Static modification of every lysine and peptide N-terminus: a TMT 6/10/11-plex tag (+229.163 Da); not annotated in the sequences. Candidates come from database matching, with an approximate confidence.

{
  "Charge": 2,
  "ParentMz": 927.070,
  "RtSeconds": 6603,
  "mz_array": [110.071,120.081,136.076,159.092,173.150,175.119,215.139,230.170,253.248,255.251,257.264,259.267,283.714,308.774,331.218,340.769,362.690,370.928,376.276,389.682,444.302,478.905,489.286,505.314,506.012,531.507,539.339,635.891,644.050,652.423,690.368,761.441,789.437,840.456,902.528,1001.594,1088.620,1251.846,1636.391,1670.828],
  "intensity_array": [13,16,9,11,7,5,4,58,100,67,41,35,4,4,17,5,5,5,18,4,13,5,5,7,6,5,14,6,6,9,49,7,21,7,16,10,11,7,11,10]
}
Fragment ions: {"376.276": "y1 +K", "539.339": "y2 +Y", "652.423": "y3 +I", "331.218": "b1 +T", "444.302": "b2 +L", "690.368": "b4 +MD", "789.437": "b5 +V", "902.528": "b6 +L", "1001.594": "b7 +V", "1088.620": "b8 +S", "761.441": "a5", "136.076": "Imm-Y", "230.170": "whole tag"}
Shortlist: {"TLMDVLVSLIYK": "99%"}
Formula: C81[13C]8H151N15[15N]2O22S; Bonds covered: 10 of 11; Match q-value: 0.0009; Residues whose order the peaks leave open: M3-D4

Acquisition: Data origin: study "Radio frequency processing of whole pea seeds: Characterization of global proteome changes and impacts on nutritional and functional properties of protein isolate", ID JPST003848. This one is from Lathyrus oleraceus subsp. oleraceus. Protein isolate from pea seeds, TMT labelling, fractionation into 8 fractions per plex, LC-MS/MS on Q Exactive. Experimental condition: material: seed protein isolate. Digestion: trypsin. Mass spectrometer used: Q Exactive.